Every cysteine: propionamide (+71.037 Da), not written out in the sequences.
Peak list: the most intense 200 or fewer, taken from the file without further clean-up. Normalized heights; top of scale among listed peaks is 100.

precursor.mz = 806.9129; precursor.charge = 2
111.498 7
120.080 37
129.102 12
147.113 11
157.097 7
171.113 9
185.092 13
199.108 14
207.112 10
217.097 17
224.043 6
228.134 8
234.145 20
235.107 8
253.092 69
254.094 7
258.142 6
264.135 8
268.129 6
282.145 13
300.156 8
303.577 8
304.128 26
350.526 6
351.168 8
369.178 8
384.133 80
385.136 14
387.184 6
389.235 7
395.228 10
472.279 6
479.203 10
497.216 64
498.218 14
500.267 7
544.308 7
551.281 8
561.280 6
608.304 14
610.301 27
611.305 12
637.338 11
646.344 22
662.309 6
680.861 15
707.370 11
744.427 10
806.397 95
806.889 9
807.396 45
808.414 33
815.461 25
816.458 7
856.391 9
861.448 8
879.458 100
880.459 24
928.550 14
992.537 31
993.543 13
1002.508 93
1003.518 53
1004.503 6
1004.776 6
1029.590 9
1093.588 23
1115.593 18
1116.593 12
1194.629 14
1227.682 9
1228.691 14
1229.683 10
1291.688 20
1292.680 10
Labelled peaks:
mz,ion
147.113,y(1) +K
234.145,y(2) +S
608.304,y(5) +M[Oxidation]NL
707.370,y(6) +V
879.458,y(8) +AT
992.537,y(9) +I
1093.588,y(10) +T
1194.629,y(11) +T
1291.688,y(12) +P
646.344,y(12)(2+)
235.107,b(2) +FS
129.102,y(1)-18
544.308,y(5)-64
744.427,y(7)-64
815.461,y(8)-64
861.448,y(8)-18
1029.590,y(10)-64
1227.682,y(12)-64
637.338,y(12)-18(2+)
680.861,y(13)-18(2+)
217.097,b(2)-18
304.128,b(3)-18
207.112,a(2)
282.145,int PTT-18
300.156,int PTT
387.184,int SPTT
120.080,Imm-F
816.458,y(8)-64 13C
880.459,y(8) 13C
993.543,y(9) 13C
1292.680,y(12) 13C
Possible identities:
  FSSPTTIATVM[Oxidation]NLSK - 99%
Mods: oxidation on M11; Monoisotopic mass: 1611.8178 Da; Explained intensity: 39%; Cleavages seen: 10 of 14; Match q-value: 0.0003; Organism: Bos taurus; Precursor neutral mass: 1611.811 Da

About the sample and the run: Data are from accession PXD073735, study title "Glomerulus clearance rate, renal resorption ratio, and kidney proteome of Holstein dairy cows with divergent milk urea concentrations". Species of origin: Bos taurus. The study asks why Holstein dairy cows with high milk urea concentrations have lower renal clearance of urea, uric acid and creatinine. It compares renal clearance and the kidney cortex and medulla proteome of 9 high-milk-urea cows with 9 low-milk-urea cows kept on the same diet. Proteins were proteolysed with trypsin. Spectra were acquired on Q Exactive HF.